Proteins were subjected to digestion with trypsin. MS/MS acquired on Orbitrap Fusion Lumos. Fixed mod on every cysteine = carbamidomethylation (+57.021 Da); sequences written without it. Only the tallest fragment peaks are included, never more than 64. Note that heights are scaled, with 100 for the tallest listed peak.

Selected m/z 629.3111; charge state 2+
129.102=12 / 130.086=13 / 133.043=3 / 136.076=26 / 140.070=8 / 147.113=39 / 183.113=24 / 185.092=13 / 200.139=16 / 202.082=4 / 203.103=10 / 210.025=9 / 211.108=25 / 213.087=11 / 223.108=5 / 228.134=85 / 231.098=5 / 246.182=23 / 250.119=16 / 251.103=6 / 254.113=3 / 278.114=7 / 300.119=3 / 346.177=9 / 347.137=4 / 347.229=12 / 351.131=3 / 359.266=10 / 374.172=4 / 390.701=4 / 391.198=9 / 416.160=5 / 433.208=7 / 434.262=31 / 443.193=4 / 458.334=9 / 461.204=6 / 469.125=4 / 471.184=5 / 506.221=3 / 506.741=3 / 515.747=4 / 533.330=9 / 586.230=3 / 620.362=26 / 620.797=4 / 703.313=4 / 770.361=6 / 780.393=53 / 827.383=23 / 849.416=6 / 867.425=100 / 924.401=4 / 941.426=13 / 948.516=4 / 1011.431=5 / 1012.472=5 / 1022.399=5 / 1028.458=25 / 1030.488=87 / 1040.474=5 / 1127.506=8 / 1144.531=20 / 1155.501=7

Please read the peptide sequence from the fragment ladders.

The uncharged mass of the precursor at m/z 629.3111 (2+) is 1256.608 Da.

From a start of water plus a proton (19.018), the y ions read from the C-terminal end:
y1 147.113: +128.095 = K
y2 246.182: +99.069 = V
y3 347.229: +101.047 = T
y4 434.262: +87.033 = S
y5 533.330: +99.068 = V
y6 620.362: +87.032 = S
y7 780.393: +160.031 = C(+57.02)
y8 867.425: +87.032 = S
y9 1030.488: +163.063 = Y
y10 1144.531: +114.043 = N
MH+ minus the last y ion: 113.08 = L/I

Series: b; read from: N-terminus; start: a proton (1.007):
b2 228.134: +227.127 = a gap that could be A + R, or L/I + N, or Q + V
b3 391.198: +163.064 = Y

The peptide that matches is LNYSCSVSTVK, with a calculated mass of 1256.607 Da. The ladders do not distinguish L from I.

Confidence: secure, 99%
Interpreted peaks:
147.113 y1
246.182 y2
347.229 y3
434.262 y4
533.330 y5
620.362 y6
780.393 y7
390.701 y7^2+
867.425 y8
1030.488 y9
515.747 y9^2+
1144.531 y10
228.134 b2
391.198 b3
129.102 y1-H2O
130.086 y1-NH3
849.416 y8-H2O
1012.472 y9-H2O
506.741 y9-H2O^2+
1127.506 y10-NH3
211.108 b2-NH3
374.172 b3-NH3
461.204 b4-NH3
200.139 a2
620.797 p-NH3^2+
223.108 int(YS-CO)
250.119 int(NY-CO)
251.103 int(YS)
278.114 int(NY)
347.137 int(CSV)
133.043 immonium C(cam)
136.076 immonium Y